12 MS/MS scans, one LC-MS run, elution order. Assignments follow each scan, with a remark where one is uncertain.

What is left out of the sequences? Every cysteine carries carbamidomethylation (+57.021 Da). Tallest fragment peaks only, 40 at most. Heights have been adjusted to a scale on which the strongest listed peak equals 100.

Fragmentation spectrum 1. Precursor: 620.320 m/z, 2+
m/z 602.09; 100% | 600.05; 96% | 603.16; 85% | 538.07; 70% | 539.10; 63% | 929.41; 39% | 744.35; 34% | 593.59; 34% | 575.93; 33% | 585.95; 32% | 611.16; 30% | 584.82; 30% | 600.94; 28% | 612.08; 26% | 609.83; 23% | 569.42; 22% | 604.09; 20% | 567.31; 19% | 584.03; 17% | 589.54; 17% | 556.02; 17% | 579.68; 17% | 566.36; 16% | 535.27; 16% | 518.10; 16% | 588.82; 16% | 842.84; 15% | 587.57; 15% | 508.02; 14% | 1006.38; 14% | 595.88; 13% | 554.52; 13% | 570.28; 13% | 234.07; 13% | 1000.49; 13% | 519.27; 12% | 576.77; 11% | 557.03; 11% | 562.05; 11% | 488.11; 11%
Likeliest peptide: APAAGGAAAPAAESK
Estimated probability: 0.99
Molecular formula: C52H86N16O19 | Theoretical neutral mass: 1238.6255 Da | Share of listed intensity explained: 28%
Fragment matches: 234.07 y2; 488.11 y5-NH3; 567.31 b8; 584.82 y14 2+; 602.09 y6; 611.16 prec-H2O 2+; 744.35 y8; 929.41 y11; 1000.49 y12; 1006.38 b13

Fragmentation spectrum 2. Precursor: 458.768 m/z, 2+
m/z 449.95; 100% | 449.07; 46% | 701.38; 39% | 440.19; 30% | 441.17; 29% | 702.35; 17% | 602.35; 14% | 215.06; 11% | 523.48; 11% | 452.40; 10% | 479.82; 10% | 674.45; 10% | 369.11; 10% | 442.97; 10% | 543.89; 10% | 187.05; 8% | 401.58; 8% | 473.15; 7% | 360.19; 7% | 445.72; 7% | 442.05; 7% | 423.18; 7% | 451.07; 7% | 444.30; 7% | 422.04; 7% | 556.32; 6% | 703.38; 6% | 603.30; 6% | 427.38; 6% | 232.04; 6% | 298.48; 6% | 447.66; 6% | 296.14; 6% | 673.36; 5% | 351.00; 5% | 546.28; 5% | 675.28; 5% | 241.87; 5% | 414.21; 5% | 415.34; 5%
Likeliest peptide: ITVELQGR picked at isotope +1
Estimated probability: 0.99
Molecular formula: C39H70N12O13 | Theoretical neutral mass: 914.5185 Da | Share of listed intensity explained: 36%
Fragment matches: 187.05 a2; 215.06 b2; 232.04 y2; 296.14 b3-H2O; 360.19 y3; 442.97 b4; 449.07 prec-H2O 2+; 473.15 y4; 556.32 b5; 602.35 y5; 603.30 y5 13C; 701.38 y6; 702.35 y6 13C

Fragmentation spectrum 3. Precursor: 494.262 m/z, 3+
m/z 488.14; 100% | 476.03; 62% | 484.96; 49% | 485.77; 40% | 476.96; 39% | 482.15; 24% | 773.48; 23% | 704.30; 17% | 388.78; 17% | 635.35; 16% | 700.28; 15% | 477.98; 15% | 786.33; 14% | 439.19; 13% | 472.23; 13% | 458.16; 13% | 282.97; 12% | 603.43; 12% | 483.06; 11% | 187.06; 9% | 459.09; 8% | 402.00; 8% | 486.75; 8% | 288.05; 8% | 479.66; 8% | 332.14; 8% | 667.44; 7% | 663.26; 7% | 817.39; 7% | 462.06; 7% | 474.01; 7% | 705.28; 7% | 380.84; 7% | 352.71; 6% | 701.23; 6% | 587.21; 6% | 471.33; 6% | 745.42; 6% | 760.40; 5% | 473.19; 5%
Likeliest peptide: KNEYQLTDDIIK picked at isotope +1
Estimated probability: 0.99
Molecular formula: C65H106N16O23 | Theoretical neutral mass: 1478.7617 Da | Share of listed intensity explained: 16%
Fragment matches: 187.06 y3 2+ or b3 2+; 332.14 b5 2+; 352.71 y6 2+; 388.78 b6 2+; 439.19 b7 2+; 603.43 y5; 663.26 b5; 704.30 y6; 705.28 y6 13C; 817.39 y7

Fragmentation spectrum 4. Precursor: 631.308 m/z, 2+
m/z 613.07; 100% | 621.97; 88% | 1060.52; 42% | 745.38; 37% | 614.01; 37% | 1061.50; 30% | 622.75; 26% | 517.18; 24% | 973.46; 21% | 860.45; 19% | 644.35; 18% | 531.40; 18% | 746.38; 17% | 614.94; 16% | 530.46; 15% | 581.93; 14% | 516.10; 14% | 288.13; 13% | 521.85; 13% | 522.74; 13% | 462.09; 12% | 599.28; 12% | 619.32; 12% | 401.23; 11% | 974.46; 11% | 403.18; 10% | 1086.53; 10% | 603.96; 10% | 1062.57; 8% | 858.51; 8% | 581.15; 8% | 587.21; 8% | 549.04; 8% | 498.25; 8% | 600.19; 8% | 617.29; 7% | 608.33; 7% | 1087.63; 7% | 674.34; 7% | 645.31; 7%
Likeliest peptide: LAETDSKPEDR picked at isotope +1
Estimated probability: 0.65
Could also be: another sequence or form - 0.35
Fragment matches: 401.23 y3-H2O; 498.25 y4-H2O; 516.10 y4; 599.28 b6-H2O; 617.29 b6; 621.97 prec-H2O 2+; 644.35 y5; 645.31 y5 13C; 745.38 b7; 746.38 b7 13C; 1086.53 b10; 1087.63 b10 13C

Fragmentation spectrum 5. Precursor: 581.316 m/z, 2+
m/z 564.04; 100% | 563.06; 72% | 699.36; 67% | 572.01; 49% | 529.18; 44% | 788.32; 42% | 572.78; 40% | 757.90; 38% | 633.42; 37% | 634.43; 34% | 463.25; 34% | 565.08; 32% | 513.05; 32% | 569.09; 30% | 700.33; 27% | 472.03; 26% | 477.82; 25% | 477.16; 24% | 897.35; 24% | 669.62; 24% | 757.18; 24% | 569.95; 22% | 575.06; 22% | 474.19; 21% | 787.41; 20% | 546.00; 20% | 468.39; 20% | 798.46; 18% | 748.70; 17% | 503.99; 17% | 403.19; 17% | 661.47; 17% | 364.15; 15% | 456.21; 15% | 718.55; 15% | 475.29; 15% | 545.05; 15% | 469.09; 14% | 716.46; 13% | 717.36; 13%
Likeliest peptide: SYLVGLPQER
Estimated probability: 0.75
Could also be: another sequence or form - 0.25
Fragment matches: 364.15 b3; 456.21 y8 2+; 463.25 b4; 529.18 y4; 572.01 prec-H2O 2+; 633.42 b6; 699.36 y6; 700.33 y6 13C; 798.46 y7

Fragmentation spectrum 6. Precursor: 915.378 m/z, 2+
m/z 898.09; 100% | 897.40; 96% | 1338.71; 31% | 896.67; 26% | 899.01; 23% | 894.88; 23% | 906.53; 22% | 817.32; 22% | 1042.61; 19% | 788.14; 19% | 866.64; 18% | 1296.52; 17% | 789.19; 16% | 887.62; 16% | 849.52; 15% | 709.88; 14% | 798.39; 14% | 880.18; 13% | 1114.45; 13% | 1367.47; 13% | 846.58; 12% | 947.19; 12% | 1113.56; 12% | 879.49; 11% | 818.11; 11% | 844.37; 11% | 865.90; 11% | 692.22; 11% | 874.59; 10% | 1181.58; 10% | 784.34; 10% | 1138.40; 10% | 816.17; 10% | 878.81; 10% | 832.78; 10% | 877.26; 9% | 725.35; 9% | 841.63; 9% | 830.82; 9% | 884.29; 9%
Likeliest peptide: YDALADGDDN[Deamidated]SMGLESR
Estimated probability: 0.80
Could also be: another sequence or form - 0.20
Fragment matches: 692.22 y6; 906.53 prec-H2O 2+; 1138.40 b11; 1181.58 y11; 1296.52 y12; 1367.47 y13

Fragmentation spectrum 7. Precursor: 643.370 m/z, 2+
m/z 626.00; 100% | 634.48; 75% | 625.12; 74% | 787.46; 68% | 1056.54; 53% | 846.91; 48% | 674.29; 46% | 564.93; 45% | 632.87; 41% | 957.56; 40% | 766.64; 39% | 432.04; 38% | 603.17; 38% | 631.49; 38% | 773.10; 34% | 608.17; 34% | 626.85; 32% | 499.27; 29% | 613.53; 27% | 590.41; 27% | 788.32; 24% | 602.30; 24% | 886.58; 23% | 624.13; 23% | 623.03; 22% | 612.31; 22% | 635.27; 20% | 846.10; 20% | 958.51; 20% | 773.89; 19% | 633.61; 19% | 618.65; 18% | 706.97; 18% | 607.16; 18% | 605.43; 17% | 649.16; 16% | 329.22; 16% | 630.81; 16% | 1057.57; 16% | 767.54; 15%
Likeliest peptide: TQVAVLADDILK
Estimated probability: 0.99
Molecular formula: C57H100N14O19 | Theoretical neutral mass: 1284.7289 Da | Share of listed intensity explained: 36%
Fragment matches: 329.22 b3; 499.27 b5; 603.17 y5; 612.31 b6; 634.48 prec-H2O 2+; 674.29 y6; 787.46 y7; 788.32 y7 13C; 886.58 y8; 957.56 y9; 958.51 y9 13C; 1056.54 y10; 1057.57 y10 13C

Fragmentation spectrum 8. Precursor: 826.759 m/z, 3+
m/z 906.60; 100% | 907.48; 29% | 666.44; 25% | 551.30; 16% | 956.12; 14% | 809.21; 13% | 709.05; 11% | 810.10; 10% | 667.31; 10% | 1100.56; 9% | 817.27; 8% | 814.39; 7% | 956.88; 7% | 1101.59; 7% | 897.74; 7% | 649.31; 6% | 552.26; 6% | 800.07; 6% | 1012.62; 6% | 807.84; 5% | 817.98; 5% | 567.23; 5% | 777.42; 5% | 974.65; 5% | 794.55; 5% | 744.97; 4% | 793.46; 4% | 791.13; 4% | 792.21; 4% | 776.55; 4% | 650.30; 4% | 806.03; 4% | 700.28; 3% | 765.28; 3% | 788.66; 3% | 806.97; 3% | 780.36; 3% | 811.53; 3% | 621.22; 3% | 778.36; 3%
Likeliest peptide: LINLLVPANVSDDQNDDPQLQR picked at isotope +1
Estimated probability: 0.60
Could also be: another sequence or form - 0.40
Fragment matches: 666.44 b6; 667.31 b6 13C; 906.60 y16 2+; 956.12 y17 2+; 1012.62 y18 2+

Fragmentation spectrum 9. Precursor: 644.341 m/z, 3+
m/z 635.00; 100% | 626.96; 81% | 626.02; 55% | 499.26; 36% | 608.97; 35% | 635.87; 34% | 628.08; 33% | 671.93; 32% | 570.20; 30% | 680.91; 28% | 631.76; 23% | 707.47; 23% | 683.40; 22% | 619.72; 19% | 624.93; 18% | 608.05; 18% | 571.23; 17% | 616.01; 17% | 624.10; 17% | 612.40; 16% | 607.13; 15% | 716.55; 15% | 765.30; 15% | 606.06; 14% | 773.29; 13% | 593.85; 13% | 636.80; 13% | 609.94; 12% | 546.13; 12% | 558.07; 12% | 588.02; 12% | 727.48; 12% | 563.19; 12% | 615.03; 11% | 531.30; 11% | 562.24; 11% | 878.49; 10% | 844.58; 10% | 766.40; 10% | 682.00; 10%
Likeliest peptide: ELYEVVTHEFLAPNLR picked at isotope +1
Estimated probability: 0.70
Could also be: another sequence or form - 0.30
Fragment matches: 499.26 y4; 570.20 y5; 671.93 b11-H2O 2+; 680.91 b11 2+; 683.40 y6; 716.55 b12 2+; 844.58 y14 2+; 878.49 b15 2+

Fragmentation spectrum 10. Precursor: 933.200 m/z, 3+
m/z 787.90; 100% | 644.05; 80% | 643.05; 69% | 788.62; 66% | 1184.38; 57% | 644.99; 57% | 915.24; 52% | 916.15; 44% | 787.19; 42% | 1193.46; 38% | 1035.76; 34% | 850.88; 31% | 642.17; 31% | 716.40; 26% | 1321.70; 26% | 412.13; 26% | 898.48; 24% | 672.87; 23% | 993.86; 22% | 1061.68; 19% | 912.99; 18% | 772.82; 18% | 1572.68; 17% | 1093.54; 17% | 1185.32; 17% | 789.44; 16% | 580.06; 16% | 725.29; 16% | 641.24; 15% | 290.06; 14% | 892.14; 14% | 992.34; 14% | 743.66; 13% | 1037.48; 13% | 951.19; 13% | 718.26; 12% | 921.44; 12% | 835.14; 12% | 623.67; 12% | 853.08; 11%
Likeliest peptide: no peptide assigned

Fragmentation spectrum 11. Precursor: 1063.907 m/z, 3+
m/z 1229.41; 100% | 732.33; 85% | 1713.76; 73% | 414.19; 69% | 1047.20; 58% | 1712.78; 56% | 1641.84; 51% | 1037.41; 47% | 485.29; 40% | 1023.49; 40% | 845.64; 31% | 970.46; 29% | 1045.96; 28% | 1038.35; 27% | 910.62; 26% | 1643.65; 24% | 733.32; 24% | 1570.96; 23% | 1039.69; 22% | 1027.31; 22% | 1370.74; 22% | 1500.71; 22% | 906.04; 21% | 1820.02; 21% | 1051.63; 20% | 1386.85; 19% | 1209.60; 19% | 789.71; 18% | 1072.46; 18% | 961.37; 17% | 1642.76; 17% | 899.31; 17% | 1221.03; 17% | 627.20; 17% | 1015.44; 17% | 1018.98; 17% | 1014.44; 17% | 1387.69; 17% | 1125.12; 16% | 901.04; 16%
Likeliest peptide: IVLAASGVDHNELVSIAEPLLSDIPTATGTGK picked at isotope +1
Estimated probability: 0.35
Could also be: IVLAASGVDHDELVSIAEPLLSDIPTATGTGK - 0.25; another sequence or form - 0.40
The fragments do not clearly separate these candidates.
Fragment matches, assuming the first: 732.33 y8; 733.32 y8 13C; 845.64 b17 2+ or y9; 901.04 b18-H2O 2+; 1015.44 b20 2+; 1047.20 y11; 1229.41 b24 2+; 1370.74 y14; 1570.96 y16

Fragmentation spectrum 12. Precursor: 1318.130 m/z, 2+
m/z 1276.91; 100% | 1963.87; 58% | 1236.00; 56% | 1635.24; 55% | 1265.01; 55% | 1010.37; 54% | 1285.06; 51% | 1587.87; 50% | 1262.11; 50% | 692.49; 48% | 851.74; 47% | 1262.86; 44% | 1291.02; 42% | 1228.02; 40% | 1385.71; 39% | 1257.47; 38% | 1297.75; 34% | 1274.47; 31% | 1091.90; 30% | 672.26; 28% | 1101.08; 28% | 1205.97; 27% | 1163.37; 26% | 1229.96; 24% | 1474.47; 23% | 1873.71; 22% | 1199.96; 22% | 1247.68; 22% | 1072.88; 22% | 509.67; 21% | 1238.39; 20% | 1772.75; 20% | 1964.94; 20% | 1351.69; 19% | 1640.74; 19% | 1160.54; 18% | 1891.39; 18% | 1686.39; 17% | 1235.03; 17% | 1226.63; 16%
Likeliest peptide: GTAVMLVSPTDGTDEIANPFLAAEGAS picked at isotope +1
Estimated probability: 0.35
Could also be: another sequence or form - 0.65
Fragment matches: 672.26 b7; 1160.54 y12; 1474.47 b15; 1587.87 b16; 1640.74 b17-H2O; 1772.75 b18

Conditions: Digestion was done with trypsin. Peptide fragmentation: CID. The fragment scans are low resolution (about ±0.5 m/z).